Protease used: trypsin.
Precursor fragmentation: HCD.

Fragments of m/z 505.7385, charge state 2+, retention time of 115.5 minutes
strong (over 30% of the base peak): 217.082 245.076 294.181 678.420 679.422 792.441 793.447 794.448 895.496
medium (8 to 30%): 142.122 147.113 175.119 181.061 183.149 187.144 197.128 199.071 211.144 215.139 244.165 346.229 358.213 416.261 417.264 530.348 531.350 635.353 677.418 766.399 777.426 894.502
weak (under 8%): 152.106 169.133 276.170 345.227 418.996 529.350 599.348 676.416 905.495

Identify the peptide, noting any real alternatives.
DEMMPIFK (98%)

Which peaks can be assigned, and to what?
a_2 = 217.082 | b_2 = 245.076 | y_2 = 294.181 | y_6 = 766.399 | y_5 = 635.353 | y_1 = 147.113 | PIF internal = 358.213 | y_2-H2O = 276.170

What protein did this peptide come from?
PLD phosphodiesterase domain-containing protein (B9G79_01555, A0A1Z3N4E1, Bdellovibrio bacteriovorus), residues 298 to 305; the same sequence is also encoded elsewhere (other genes: 1).

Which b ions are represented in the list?
b2.

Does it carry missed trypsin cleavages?
No missed cleavages.